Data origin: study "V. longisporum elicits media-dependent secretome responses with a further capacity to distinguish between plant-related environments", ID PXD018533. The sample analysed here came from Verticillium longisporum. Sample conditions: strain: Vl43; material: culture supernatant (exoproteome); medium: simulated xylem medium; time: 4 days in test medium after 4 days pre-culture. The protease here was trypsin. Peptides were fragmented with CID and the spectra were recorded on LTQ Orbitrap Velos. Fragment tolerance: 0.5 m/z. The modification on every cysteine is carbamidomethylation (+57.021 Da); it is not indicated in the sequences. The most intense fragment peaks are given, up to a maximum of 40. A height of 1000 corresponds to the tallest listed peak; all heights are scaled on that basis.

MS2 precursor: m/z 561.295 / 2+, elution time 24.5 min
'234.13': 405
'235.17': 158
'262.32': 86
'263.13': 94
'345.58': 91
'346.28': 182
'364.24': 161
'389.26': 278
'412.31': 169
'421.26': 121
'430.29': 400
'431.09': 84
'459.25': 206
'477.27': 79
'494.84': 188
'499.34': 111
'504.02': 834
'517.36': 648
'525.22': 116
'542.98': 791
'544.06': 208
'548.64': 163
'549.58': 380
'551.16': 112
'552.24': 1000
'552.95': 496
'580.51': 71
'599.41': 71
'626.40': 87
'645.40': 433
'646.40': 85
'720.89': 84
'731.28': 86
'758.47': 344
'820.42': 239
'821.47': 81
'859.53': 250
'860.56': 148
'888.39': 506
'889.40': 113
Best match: DFTLKPGESK [near certain, 99%]
Calculated monoisotopic mass: 1120.5764 Da
Share of listed intensity explained: 58%
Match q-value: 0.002
Observed mass: 1120.575 Da
Peaks accounted for:
'234.13': 405 <y2>
'235.17': 158 <none>
'262.32': 86 <none>
'263.13': 94 <b2>
'345.58': 91 <none>
'346.28': 182 <y3-NH3 or b3-H2O>
'364.24': 161 <b3>
'389.26': 278 <none>
'412.31': 169 <none>
'421.26': 121 <none>
'430.29': 400 <y8++>
'431.09': 84 <none>
'459.25': 206 <b4-H2O>
'477.27': 79 <b4>
'494.84': 188 <none>
'499.34': 111 <none>
'504.02': 834 <y9++>
'517.36': 648 <y5>
'525.22': 116 <none>
'542.98': 791 <none>
'544.06': 208 <none>
'548.64': 163 <none>
'549.58': 380 <none>
'551.16': 112 <none>
'552.24': 1000 <prec-H2O++>
'552.95': 496 <none>
'580.51': 71 <none>
'599.41': 71 <none>
'626.40': 87 <none>
'645.40': 433 <y6>
'646.40': 85 <y6 13C>
'720.89': 84 <none>
'731.28': 86 <none>
'758.47': 344 <y7>
'820.42': 239 <none>
'821.47': 81 <none>
'859.53': 250 <y8>
'860.56': 148 <y8 13C>
'888.39': 506 <b8>
'889.40': 113 <b8 13C>